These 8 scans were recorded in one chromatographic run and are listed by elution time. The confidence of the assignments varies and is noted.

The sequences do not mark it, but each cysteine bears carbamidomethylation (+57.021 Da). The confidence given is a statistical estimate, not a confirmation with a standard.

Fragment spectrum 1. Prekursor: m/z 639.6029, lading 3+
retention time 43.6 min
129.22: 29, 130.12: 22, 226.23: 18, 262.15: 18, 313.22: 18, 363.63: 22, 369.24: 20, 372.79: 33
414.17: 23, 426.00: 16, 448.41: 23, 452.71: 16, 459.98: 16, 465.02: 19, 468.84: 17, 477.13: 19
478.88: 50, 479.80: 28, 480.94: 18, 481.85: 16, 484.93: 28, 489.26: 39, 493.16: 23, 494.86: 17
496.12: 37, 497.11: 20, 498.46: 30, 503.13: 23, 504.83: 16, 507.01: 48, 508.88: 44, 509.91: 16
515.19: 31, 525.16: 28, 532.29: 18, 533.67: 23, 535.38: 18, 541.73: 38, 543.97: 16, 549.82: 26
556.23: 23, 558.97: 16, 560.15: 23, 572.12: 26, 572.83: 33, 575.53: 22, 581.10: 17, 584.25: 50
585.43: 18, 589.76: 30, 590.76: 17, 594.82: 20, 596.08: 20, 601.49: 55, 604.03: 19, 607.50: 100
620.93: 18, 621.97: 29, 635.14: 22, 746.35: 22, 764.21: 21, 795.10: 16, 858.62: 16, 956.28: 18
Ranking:
1) KRAAS[Phospho]EESDVEEDEDK: likely
2) KRAASEES[Phospho]DVEEDEDK: long shot
From protein: Ribosome biogenesis protein ERB1 (ERB1, Q04660)
Labelled peaks under the best match:
129.22: 29 = ?, 130.12: 22 = ?, 226.23: 18 = ?, 262.15: 18 = y2, 313.22: 18 = b6-H3PO4 2+, 363.63: 22 = ?, 369.24: 20 = ?, 372.79: 33 = ?
414.17: 23 = ?, 426.00: 16 = ?, 448.41: 23 = ?, 452.71: 16 = ?, 459.98: 16 = ?, 465.02: 19 = ?, 468.84: 17 = ?, 477.13: 19 = ?
478.88: 50 = b9-H3PO4 2+, 479.80: 28 = ?, 480.94: 18 = ?, 481.85: 16 = ?, 484.93: 28 = ?, 489.26: 39 = ?, 493.16: 23 = ?, 494.86: 17 = ?
496.12: 37 = ?, 497.11: 20 = ?, 498.46: 30 = ?, 503.13: 23 = ?, 504.83: 16 = ?, 507.01: 48 = ?, 508.88: 44 = ?, 509.91: 16 = ?
515.19: 31 = ?, 525.16: 28 = ?, 532.29: 18 = ?, 533.67: 23 = y9 2+, 535.38: 18 = ?, 541.73: 38 = ?, 543.97: 16 = ?, 549.82: 26 = ?
556.23: 23 = ?, 558.97: 16 = ?, 560.15: 23 = ?, 572.12: 26 = ?, 572.83: 33 = ?, 575.53: 22 = ?, 581.10: 17 = ?, 584.25: 50 = ?
585.43: 18 = ?, 589.76: 30 = ?, 590.76: 17 = ?, 594.82: 20 = ?, 596.08: 20 = ?, 601.49: 55 = ?, 604.03: 19 = ?, 607.50: 100 = ?
620.93: 18 = ?, 621.97: 29 = ?, 635.14: 22 = y5, 746.35: 22 = ?, 764.21: 21 = y6, 795.10: 16 = ?, 858.62: 16 = ?, 956.28: 18 = ?

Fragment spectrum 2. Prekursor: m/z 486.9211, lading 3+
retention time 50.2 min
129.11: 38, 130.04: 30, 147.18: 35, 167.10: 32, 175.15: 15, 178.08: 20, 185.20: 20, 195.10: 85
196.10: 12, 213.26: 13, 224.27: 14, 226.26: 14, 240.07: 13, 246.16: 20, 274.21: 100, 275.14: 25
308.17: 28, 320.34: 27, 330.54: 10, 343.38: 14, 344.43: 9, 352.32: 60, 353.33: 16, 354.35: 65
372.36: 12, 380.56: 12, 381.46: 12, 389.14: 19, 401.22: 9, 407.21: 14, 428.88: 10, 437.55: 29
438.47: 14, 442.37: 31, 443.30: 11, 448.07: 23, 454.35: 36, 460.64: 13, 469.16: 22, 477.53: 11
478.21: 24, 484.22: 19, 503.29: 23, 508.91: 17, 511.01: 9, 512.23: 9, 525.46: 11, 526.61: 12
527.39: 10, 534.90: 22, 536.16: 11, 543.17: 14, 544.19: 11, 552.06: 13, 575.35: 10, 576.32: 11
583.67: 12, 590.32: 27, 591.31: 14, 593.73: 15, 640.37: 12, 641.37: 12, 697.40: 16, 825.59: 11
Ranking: no peptide assigned

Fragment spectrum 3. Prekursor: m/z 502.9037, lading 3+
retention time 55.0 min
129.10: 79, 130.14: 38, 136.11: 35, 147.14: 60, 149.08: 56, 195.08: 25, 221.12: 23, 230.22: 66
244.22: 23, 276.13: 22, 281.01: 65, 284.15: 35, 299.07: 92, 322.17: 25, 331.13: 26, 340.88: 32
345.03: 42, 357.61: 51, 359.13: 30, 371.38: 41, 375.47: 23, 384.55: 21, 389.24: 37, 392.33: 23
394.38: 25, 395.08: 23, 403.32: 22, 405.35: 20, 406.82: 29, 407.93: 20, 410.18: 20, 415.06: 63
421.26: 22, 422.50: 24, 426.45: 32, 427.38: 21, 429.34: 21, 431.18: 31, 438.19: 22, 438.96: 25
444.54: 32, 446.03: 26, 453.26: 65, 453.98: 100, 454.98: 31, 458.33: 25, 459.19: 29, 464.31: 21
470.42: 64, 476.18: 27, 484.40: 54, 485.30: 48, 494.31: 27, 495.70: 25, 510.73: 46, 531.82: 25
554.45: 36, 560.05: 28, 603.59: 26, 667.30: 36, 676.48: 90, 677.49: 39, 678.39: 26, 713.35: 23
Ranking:
1) SSRKS[Phospho]DVYDLEK: likely
2) S[Phospho]SRKSDVYDLEK: long shot
3) SS[Phospho]RKSDVYDLEK: long shot
From protein: Mannosyl phosphorylinositol ceramide synthase SUR1 (SUR1, P33300)
Labelled peaks under the best match:
129.10: 79 = y1-H2O, 130.14: 38 = ?, 136.11: 35 = imm(Y), 147.14: 60 = y1, 149.08: 56 = ?, 195.08: 25 = ?, 221.12: 23 = ?, 230.22: 66 = b4 2+
244.22: 23 = ?, 276.13: 22 = y2, 281.01: 65 = b7 3+, 284.15: 35 = ?, 299.07: 92 = ?, 322.17: 25 = b6-H3PO4 2+, 331.13: 26 = b3, 340.88: 32 = ?
345.03: 42 = ?, 357.61: 51 = ?, 359.13: 30 = ?, 371.38: 41 = b6 2+, 375.47: 23 = ?, 384.55: 21 = ?, 389.24: 37 = y3, 392.33: 23 = ?
394.38: 25 = ?, 395.08: 23 = ?, 403.32: 22 = ?, 405.35: 20 = ?, 406.82: 29 = ?, 407.93: 20 = ?, 410.18: 20 = ?, 415.06: 63 = ?
421.26: 22 = ?, 422.50: 24 = ?, 426.45: 32 = ?, 427.38: 21 = ?, 429.34: 21 = ?, 431.18: 31 = ?, 438.19: 22 = ?, 438.96: 25 = ?
444.54: 32 = ?, 446.03: 26 = ?, 453.26: 65 = b8-H3PO4 2+, 453.98: 100 = ?, 454.98: 31 = ?, 458.33: 25 = ?, 459.19: 29 = b4, 464.31: 21 = ?
470.42: 64 = precursor-H3PO4 3+, 476.18: 27 = ?, 484.40: 54 = ?, 485.30: 48 = ?, 494.31: 27 = ?, 495.70: 25 = ?, 510.73: 46 = b9-H3PO4 2+, 531.82: 25 = ?
554.45: 36 = ?, 560.05: 28 = b9 2+, 603.59: 26 = ?, 667.30: 36 = y5, 676.48: 90 = ?, 677.49: 39 = ?, 678.39: 26 = ?, 713.35: 23 = ?

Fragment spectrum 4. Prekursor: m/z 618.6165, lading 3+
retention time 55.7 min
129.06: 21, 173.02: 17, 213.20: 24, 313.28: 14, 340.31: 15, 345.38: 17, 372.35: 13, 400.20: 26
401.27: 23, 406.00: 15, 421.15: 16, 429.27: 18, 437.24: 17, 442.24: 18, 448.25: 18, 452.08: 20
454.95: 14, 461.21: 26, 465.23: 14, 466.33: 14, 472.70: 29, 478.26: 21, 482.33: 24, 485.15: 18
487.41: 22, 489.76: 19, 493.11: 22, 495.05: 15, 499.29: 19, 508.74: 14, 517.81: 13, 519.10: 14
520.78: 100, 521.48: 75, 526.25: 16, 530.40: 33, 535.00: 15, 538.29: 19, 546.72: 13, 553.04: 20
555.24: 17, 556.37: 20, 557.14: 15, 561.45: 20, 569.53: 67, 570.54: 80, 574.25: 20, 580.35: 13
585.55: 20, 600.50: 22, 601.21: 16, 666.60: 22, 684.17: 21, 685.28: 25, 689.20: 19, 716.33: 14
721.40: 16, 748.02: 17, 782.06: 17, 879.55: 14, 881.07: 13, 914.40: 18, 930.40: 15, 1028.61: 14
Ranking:
1) FPNSQQPDSAGASS[Phospho]PKR: likely
2) FPNSQQPDSAGAS[Phospho]SPKR: long shot
From protein: SRP-independent targeting protein 1 (SND1, Q04007)
Labelled peaks under the best match:
129.06: 21 = ?, 173.02: 17 = ?, 213.20: 24 = ?, 313.28: 14 = ?, 340.31: 15 = ?, 345.38: 17 = ?, 372.35: 13 = ?, 400.20: 26 = y3
401.27: 23 = ?, 406.00: 15 = ?, 421.15: 16 = ?, 429.27: 18 = ?, 437.24: 17 = ?, 442.24: 18 = ?, 448.25: 18 = ?, 452.08: 20 = ?
454.95: 14 = ?, 461.21: 26 = ?, 465.23: 14 = ?, 466.33: 14 = ?, 472.70: 29 = ?, 478.26: 21 = ?, 482.33: 24 = ?, 485.15: 18 = ?
487.41: 22 = ?, 489.76: 19 = ?, 493.11: 22 = ?, 495.05: 15 = ?, 499.29: 19 = ?, 508.74: 14 = ?, 517.81: 13 = ?, 519.10: 14 = ?
520.78: 100 = ?, 521.48: 75 = ?, 526.25: 16 = ?, 530.40: 33 = ?, 535.00: 15 = ?, 538.29: 19 = ?, 546.72: 13 = ?, 553.04: 20 = ?
555.24: 17 = ?, 556.37: 20 = ?, 557.14: 15 = ?, 561.45: 20 = ?, 569.53: 67 = y16 3+, 570.54: 80 = ?, 574.25: 20 = b5, 580.35: 13 = ?
585.55: 20 = ?, 600.50: 22 = ?, 601.21: 16 = ?, 666.60: 22 = ?, 684.17: 21 = ?, 685.28: 25 = b6-NH3, 689.20: 19 = ?, 716.33: 14 = ?
721.40: 16 = ?, 748.02: 17 = ?, 782.06: 17 = ?, 879.55: 14 = ?, 881.07: 13 = ?, 914.40: 18 = b8, 930.40: 15 = ?, 1028.61: 14 = ?

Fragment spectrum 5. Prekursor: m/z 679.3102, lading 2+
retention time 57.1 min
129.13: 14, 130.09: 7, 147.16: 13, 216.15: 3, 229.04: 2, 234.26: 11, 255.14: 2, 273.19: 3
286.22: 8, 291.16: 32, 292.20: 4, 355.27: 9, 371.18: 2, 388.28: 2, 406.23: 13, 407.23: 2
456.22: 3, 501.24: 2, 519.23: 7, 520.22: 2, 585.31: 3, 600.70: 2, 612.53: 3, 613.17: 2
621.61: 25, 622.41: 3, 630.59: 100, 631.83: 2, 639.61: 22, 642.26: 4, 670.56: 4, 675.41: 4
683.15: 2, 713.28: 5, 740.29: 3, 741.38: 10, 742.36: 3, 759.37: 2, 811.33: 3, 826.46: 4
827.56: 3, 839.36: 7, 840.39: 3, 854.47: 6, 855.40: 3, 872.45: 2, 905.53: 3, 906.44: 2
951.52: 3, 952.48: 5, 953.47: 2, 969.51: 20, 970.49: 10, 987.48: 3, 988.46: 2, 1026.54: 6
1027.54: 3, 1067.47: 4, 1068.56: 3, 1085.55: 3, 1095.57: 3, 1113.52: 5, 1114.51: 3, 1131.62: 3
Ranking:
1) RES[Phospho]TEGVLDGSK: very likely
2) REST[Phospho]EGVLDGSK: long shot
Formula: C51H89N16O25P; Error: +10.0 ppm; From protein: Cruciform DNA-recognizing protein 1 (CRP1, P38845); Order taken from the database: R1-E2, T4-E5
Labelled peaks under the best match:
129.13: 14 = a1 or y1-H2O, 130.09: 7 = ?, 147.16: 13 = y1, 216.15: 3 = y2-H2O, 229.04: 2 = ?, 234.26: 11 = y2, 255.14: 2 = ?, 273.19: 3 = y3-H2O
286.22: 8 = b2, 291.16: 32 = y3, 292.20: 4 = ?, 355.27: 9 = b3-H3PO4, 371.18: 2 = ?, 388.28: 2 = y4-H2O, 406.23: 13 = y4, 407.23: 2 = y4 isotope
456.22: 3 = b4-H3PO4, 501.24: 2 = ?, 519.23: 7 = y5, 520.22: 2 = y5 isotope, 585.31: 3 = b5-H3PO4, 600.70: 2 = ?, 612.53: 3 = ?, 613.17: 2 = ?
621.61: 25 = ?, 622.41: 3 = ?, 630.59: 100 = precursor-H3PO4 2+, 631.83: 2 = ?, 639.61: 22 = ?, 642.26: 4 = b6-H3PO4, 670.56: 4 = ?, 675.41: 4 = y7
683.15: 2 = b5, 713.28: 5 = ?, 740.29: 3 = b6, 741.38: 10 = b7-H3PO4, 742.36: 3 = b7-H3PO4 isotope, 759.37: 2 = ?, 811.33: 3 = a7, 826.46: 4 = ?
827.56: 3 = ?, 839.36: 7 = b7, 840.39: 3 = b7 isotope, 854.47: 6 = b8-H3PO4, 855.40: 3 = b8-H3PO4 isotope, 872.45: 2 = ?, 905.53: 3 = y9, 906.44: 2 = y9 isotope
951.52: 3 = ?, 952.48: 5 = b8, 953.47: 2 = b8 isotope, 969.51: 20 = b9-H3PO4, 970.49: 10 = b9-H3PO4 isotope, 987.48: 3 = ?, 988.46: 2 = ?, 1026.54: 6 = b10-H3PO4
1027.54: 3 = b10-H3PO4 isotope, 1067.47: 4 = b9, 1068.56: 3 = b9 isotope, 1085.55: 3 = ?, 1095.57: 3 = ?, 1113.52: 5 = b11-H3PO4, 1114.51: 3 = b11-H3PO4 isotope, 1131.62: 3 = ?

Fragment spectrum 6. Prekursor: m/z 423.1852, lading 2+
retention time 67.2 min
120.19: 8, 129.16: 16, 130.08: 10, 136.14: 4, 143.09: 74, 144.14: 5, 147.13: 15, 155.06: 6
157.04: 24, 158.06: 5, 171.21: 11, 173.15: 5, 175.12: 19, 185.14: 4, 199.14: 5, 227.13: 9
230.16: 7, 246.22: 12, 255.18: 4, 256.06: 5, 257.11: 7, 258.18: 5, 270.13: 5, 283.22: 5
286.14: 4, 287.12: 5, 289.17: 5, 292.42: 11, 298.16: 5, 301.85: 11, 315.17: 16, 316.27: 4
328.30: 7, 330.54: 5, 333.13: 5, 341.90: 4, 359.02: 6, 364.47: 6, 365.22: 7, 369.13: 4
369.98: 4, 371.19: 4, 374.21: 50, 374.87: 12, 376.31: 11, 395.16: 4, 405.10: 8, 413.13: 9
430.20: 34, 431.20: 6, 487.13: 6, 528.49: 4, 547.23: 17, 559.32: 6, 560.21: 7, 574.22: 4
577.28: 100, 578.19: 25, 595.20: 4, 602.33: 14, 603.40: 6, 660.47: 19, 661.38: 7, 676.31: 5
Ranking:
1) AVFDS[Phospho]AR: very likely
Formula: C33H53N10O14P; Error: +9.2 ppm; From protein: BEM1-interacting protein 1 (BOI1, P38041); Order taken from the database: A1-V2, F3-D4
Labelled peaks:
120.19: 8 = imm(F), 129.16: 16 = ?, 130.08: 10 = ?, 136.14: 4 = ?, 143.09: 74 = a2, 144.14: 5 = ?, 147.13: 15 = ?, 155.06: 6 = ?
157.04: 24 = y1-H2O, 158.06: 5 = ?, 171.21: 11 = b2, 173.15: 5 = ?, 175.12: 19 = y1, 185.14: 4 = ?, 199.14: 5 = ?, 227.13: 9 = ?
230.16: 7 = ?, 246.22: 12 = y2, 255.18: 4 = ?, 256.06: 5 = ?, 257.11: 7 = ?, 258.18: 5 = ?, 270.13: 5 = ?, 283.22: 5 = ?
286.14: 4 = ?, 287.12: 5 = ?, 289.17: 5 = ?, 292.42: 11 = ?, 298.16: 5 = ?, 301.85: 11 = ?, 315.17: 16 = y3-H3PO4, 316.27: 4 = ?
328.30: 7 = ?, 330.54: 5 = ?, 333.13: 5 = ?, 341.90: 4 = ?, 359.02: 6 = ?, 364.47: 6 = ?, 365.22: 7 = ?, 369.13: 4 = ?
369.98: 4 = ?, 371.19: 4 = ?, 374.21: 50 = precursor-H3PO4 2+, 374.87: 12 = ?, 376.31: 11 = ?, 395.16: 4 = y3-H2O, 405.10: 8 = ?, 413.13: 9 = y3
430.20: 34 = y4-H3PO4, 431.20: 6 = y4-H3PO4 isotope, 487.13: 6 = ?, 528.49: 4 = ?, 547.23: 17 = ?, 559.32: 6 = ?, 560.21: 7 = ?, 574.22: 4 = ?
577.28: 100 = y5-H3PO4, 578.19: 25 = y5-H3PO4 isotope, 595.20: 4 = ?, 602.33: 14 = ?, 603.40: 6 = ?, 660.47: 19 = ?, 661.38: 7 = ?, 676.31: 5 = y6-H3PO4

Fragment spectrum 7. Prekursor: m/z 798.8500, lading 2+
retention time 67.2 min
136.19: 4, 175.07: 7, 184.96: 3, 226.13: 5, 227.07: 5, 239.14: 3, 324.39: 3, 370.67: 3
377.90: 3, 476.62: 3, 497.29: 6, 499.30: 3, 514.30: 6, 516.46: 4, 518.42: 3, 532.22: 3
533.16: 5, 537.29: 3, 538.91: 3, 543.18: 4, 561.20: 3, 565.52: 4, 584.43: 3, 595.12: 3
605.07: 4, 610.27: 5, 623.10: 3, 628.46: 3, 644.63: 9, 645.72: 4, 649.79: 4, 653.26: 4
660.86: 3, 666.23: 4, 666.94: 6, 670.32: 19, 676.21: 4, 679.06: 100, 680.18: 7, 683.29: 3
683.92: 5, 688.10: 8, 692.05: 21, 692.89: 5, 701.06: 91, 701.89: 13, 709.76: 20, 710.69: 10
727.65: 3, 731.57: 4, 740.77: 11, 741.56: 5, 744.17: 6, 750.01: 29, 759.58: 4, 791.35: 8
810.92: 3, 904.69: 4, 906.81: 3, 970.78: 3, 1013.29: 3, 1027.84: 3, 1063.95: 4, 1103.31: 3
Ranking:
1) S[Phospho]RTTS[Phospho]LGNSGSTIR: long shot
2) SRT[Phospho]TS[Phospho]LGNSGSTIR: long shot
3) S[Phospho]RT[Phospho]TSLGNSGSTIR: long shot
4) SRTT[Phospho]S[Phospho]LGNSGSTIR: long shot
Labelled peaks under the best match:
136.19: 4 = ?, 175.07: 7 = y1, 184.96: 3 = ?, 226.13: 5 = b2-H3PO4, 227.07: 5 = ?, 239.14: 3 = ?, 324.39: 3 = ?, 370.67: 3 = ?
377.90: 3 = ?, 476.62: 3 = ?, 497.29: 6 = ?, 499.30: 3 = ?, 514.30: 6 = ?, 516.46: 4 = ?, 518.42: 3 = ?, 532.22: 3 = ?
533.16: 5 = y5, 537.29: 3 = ?, 538.91: 3 = ?, 543.18: 4 = ?, 561.20: 3 = ?, 565.52: 4 = ?, 584.43: 3 = ?, 595.12: 3 = b5-H3PO4
605.07: 4 = ?, 610.27: 5 = ?, 623.10: 3 = ?, 628.46: 3 = ?, 644.63: 9 = ?, 645.72: 4 = ?, 649.79: 4 = ?, 653.26: 4 = ?
660.86: 3 = ?, 666.23: 4 = ?, 666.94: 6 = ?, 670.32: 19 = ?, 676.21: 4 = b5-NH3, 679.06: 100 = ?, 680.18: 7 = ?, 683.29: 3 = ?
683.92: 5 = ?, 688.10: 8 = ?, 692.05: 21 = ?, 692.89: 5 = ?, 701.06: 91 = ?, 701.89: 13 = ?, 709.76: 20 = ?, 710.69: 10 = ?
727.65: 3 = ?, 731.57: 4 = ?, 740.77: 11 = ?, 741.56: 5 = ?, 744.17: 6 = ?, 750.01: 29 = precursor-H3PO4 2+, 759.58: 4 = ?, 791.35: 8 = y8
810.92: 3 = ?, 904.69: 4 = ?, 906.81: 3 = ?, 970.78: 3 = ?, 1013.29: 3 = ?, 1027.84: 3 = ?, 1063.95: 4 = ?, 1103.31: 3 = b10-H2O

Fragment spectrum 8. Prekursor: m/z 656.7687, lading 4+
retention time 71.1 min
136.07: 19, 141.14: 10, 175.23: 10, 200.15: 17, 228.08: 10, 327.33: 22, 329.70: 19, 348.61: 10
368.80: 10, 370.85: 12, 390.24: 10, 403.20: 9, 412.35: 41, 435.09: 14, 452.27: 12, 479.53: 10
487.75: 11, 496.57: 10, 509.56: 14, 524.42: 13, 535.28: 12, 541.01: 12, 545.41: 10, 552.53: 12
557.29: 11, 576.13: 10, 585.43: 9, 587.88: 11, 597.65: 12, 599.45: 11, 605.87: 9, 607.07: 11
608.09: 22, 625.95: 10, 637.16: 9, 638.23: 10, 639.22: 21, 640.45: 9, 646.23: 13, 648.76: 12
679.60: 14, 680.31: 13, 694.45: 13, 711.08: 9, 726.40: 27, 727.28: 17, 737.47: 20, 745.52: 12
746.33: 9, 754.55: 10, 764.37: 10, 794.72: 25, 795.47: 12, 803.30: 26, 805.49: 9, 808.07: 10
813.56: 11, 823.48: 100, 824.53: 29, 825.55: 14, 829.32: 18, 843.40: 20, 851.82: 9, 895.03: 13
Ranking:
1) DADSHSDNDHDS[Phospho]PDNVPSDVHLR: toss-up
2) DADS[Phospho]HSDNDHDSPDNVPSDVHLR: toss-up
3) DADSHS[Phospho]DNDHDSPDNVPSDVHLR: long shot
From protein: PAB1-binding protein 2 (PBP2, P38151)
Labelled peaks under the best match:
136.07: 19 = ?, 141.14: 10 = ?, 175.23: 10 = y1, 200.15: 17 = ?, 228.08: 10 = ?, 327.33: 22 = ?, 329.70: 19 = ?, 348.61: 10 = ?
368.80: 10 = ?, 370.85: 12 = ?, 390.24: 10 = ?, 403.20: 9 = ?, 412.35: 41 = y7 2+, 435.09: 14 = ?, 452.27: 12 = ?, 479.53: 10 = ?
487.75: 11 = ?, 496.57: 10 = ?, 509.56: 14 = ?, 524.42: 13 = y4, 535.28: 12 = ?, 541.01: 12 = ?, 545.41: 10 = ?, 552.53: 12 = ?
557.29: 11 = ?, 576.13: 10 = ?, 585.43: 9 = ?, 587.88: 11 = ?, 597.65: 12 = ?, 599.45: 11 = ?, 605.87: 9 = ?, 607.07: 11 = ?
608.09: 22 = ?, 625.95: 10 = ?, 637.16: 9 = ?, 638.23: 10 = ?, 639.22: 21 = ?, 640.45: 9 = ?, 646.23: 13 = ?, 648.76: 12 = ?
679.60: 14 = ?, 680.31: 13 = ?, 694.45: 13 = ?, 711.08: 9 = ?, 726.40: 27 = y6, 727.28: 17 = y6 isotope, 737.47: 20 = b13 2+, 745.52: 12 = ?
746.33: 9 = ?, 754.55: 10 = ?, 764.37: 10 = ?, 794.72: 25 = b14 2+, 795.47: 12 = ?, 803.30: 26 = ?, 805.49: 9 = y7-H2O, 808.07: 10 = ?
813.56: 11 = ?, 823.48: 100 = y7, 824.53: 29 = y7 isotope, 825.55: 14 = ?, 829.32: 18 = ?, 843.40: 20 = ?, 851.82: 9 = b15 2+, 895.03: 13 = ?

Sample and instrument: The sample was taken from Saccharomyces cerevisiae. Proteins reduced/alkylated (TCEP, iodoacetamide), digested with LysC then trypsin, C18 desalted, phosphopeptides enriched with Ti(IV)-IMAC (flow-through kept for total protein); label-free LC-MS/MS on Orbitrap Fusion Lumos. Proteins were digested with trypsin. Spectrometer: Orbitrap Fusion Lumos. MS2 resolution: low (0.5 m/z tolerance).